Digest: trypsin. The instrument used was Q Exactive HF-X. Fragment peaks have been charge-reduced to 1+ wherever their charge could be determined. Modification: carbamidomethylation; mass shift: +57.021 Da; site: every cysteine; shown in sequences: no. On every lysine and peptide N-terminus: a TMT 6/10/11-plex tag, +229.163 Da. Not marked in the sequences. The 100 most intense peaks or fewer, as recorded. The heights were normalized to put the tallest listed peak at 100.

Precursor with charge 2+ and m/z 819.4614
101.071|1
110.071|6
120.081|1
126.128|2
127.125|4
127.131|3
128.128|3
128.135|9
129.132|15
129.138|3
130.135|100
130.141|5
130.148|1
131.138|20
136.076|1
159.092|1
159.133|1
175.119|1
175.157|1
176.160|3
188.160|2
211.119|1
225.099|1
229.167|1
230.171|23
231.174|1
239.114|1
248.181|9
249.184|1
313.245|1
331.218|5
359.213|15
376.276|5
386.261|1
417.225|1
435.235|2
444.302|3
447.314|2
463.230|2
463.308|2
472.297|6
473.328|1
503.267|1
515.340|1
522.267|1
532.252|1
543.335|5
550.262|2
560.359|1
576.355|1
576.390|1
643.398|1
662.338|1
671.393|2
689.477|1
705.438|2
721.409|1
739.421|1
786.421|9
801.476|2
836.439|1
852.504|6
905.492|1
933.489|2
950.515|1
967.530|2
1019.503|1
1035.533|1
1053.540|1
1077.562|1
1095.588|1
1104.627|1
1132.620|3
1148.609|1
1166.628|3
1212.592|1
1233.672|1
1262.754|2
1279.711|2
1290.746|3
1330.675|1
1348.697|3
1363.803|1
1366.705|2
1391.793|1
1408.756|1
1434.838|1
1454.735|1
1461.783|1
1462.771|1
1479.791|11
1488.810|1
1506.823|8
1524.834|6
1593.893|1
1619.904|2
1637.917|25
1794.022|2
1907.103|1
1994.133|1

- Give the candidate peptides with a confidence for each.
  EIAQDFKTDL [0.99]

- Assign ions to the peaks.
  705.438,y4
852.504,y5
967.530,y6
1095.588,y7
1166.628,y8
1279.711,y9
359.213,b1
472.297,b2
543.335,b3
671.393,b4
786.421,b5
933.489,b6
1290.746,b7
1391.793,b8
1506.823,b9
1148.609,y8-H2O
1488.810,b9-H2O
331.218,a1
444.302,a2
515.340,a3
643.398,a4
905.492,a6
1262.754,a7
1363.803,a8
1637.917,prec
721.409,DFKT internal
101.071,immonium Q
120.081,immonium F
230.171,intact tag
126.128,reporter
127.125,reporter
127.131,reporter
128.128,reporter
128.135,reporter
129.132,reporter
129.138,reporter
130.135,reporter
130.141,reporter
130.148,reporter
131.138,reporter
231.174,intact tag isotope

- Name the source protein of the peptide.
  Histone H3.3 (H3-3A, P84243), residues 74 to 83 (other genes whose proteins hold it: 3).

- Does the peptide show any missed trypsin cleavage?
  1 in total, after K7.

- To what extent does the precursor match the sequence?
  m/z calculated: 819.4612. Resulting error: +0.3 ppm.